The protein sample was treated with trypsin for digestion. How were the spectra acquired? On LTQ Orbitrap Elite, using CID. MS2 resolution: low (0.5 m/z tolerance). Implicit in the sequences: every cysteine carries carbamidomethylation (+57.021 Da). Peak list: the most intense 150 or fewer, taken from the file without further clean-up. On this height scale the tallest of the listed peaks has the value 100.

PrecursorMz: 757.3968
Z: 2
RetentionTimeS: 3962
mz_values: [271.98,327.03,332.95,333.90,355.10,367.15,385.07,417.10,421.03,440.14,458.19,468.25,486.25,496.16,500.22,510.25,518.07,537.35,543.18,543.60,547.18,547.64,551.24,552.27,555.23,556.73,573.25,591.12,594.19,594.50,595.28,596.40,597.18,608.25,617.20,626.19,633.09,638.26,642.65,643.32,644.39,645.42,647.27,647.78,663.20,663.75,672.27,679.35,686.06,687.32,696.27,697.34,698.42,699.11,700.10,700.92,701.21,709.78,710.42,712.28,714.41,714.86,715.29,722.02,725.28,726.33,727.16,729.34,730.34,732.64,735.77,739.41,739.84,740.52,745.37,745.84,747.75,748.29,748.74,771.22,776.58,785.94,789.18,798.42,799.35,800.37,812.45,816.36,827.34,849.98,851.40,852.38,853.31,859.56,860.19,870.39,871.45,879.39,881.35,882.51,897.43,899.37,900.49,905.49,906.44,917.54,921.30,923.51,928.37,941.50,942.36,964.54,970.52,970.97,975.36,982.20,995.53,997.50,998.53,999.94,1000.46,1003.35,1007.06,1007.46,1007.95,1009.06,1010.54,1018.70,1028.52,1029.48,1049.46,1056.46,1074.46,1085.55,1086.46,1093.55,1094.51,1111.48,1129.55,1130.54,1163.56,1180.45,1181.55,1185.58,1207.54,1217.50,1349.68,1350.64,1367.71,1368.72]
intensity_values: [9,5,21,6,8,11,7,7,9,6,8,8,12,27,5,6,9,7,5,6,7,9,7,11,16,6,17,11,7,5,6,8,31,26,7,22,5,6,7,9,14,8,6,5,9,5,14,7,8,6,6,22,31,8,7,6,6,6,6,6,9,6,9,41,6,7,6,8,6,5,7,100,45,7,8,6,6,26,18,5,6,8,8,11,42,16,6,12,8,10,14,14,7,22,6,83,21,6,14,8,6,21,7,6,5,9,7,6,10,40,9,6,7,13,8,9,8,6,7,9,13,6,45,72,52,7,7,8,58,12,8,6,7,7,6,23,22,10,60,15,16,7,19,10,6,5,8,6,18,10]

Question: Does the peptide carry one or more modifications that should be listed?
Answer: No modifications to list.

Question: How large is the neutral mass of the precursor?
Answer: Computed: 1512.779 Da. Method: (m/z − 1.00728) × 2.

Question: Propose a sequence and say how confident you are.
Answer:
- GITITSAATTTYWK (very high, 99%)

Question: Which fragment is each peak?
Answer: y7+ (870.39), y10+ (1129.55), y9+ (1028.52), y6+ (799.35), y8+ (941.50), y5+ (698.42), y4+ (597.18), y3+ (496.16), precursor-H2O++ (748.29), b8-H2O+ (697.34), y2+ (332.95), b10-H2O+ (899.37), y7+ iso1 (871.45), b12+ (1181.55), b13+ (1367.71), b6+ (573.25), b6-H2O+ (555.23), y6+ iso1 (800.37), b12-H2O+ (1163.56), y10+ iso1 (1130.54), b7+ (644.39), y12++ (672.27), b11-H2O+ (1000.46), y9+ iso1 (1029.48), b9+ (816.36), b5+ (486.25), b4-H2O+ (367.15), b9-H2O+ (798.42), y10-H2O+ (1111.48), b13+ iso1 (1368.72), b10+ (917.54), y8+ iso1 (942.36), b3+ (271.98), b5-H2O+ (468.25), b13-H2O+ (1349.68), a5+ (458.19), b4+ (385.07), b10-H2O+ iso1 (900.49), y9-H2O+ (1010.54), b13-H2O+ iso1 (1350.64), y8-H2O+ (923.51)

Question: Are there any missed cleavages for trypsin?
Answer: No missed cleavages.

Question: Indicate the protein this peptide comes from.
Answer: Elongation factor G (fusA, A0A154IRM3, Rhizobium leguminosarum), residues 60 to 73; number of other genes with the same peptide: 1.

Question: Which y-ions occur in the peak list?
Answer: y2, y3, y4, y5, y6, y7, y8, y9, y10 and y12.

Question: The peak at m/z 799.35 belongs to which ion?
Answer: Peak m/z 799.35 -> y6+: the last 6 residues (TTTYWK), charge 1+.